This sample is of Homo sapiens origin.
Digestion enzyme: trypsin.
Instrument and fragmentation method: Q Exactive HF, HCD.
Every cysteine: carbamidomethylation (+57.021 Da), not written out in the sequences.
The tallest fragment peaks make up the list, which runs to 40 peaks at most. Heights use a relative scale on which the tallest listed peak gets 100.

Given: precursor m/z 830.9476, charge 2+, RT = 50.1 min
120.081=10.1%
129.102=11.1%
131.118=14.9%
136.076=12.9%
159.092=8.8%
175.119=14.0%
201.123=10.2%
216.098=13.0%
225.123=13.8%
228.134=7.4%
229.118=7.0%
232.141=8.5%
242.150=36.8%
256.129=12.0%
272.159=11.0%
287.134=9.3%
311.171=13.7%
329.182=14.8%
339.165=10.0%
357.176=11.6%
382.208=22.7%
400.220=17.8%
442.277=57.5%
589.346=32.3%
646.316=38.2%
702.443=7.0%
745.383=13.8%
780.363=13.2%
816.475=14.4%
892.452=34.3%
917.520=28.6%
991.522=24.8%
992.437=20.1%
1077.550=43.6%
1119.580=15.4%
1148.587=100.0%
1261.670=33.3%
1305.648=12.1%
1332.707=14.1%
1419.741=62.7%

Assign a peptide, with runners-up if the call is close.
IQSAIACTNIFPLGR (99%)

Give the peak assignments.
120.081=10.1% immonium F
129.102=11.1% ?
131.118=14.9% ?
136.076=12.9% ?
159.092=8.8% ?
175.119=14.0% y1+
201.123=10.2% ?
216.098=13.0% int QS
225.123=13.8% b2-NH3+
228.134=7.4% int NI
229.118=7.0% ?
232.141=8.5% y2+
242.150=36.8% b2+
256.129=12.0% ?
272.159=11.0% int SAI
287.134=9.3% int QSA
311.171=13.7% b3-H2O+
329.182=14.8% b3+
339.165=10.0% ?
357.176=11.6% ?
382.208=22.7% b4-H2O+
400.220=17.8% b4+
442.277=57.5% y4+
589.346=32.3% y5+
646.316=38.2% ?
702.443=7.0% ?
745.383=13.8% ?
780.363=13.2% ?
816.475=14.4% y7+
892.452=34.3% ?
917.520=28.6% y8+
991.522=24.8% ?
992.437=20.1% ?
1077.550=43.6% y9+
1119.580=15.4% ?
1148.587=100.0% y10+
1261.670=33.3% y11+
1305.648=12.1% ?
1332.707=14.1% y12+
1419.741=62.7% y13+

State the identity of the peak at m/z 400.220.
m/z 400.220 corresponds to b4+, i.e. the first 4 residues (IQSA), charge 1+.

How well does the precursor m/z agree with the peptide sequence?
Theoretical m/z 830.9456; mass error +2.4 ppm.

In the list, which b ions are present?
b2, b3 and b4.

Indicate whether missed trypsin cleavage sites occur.
No missed cleavages.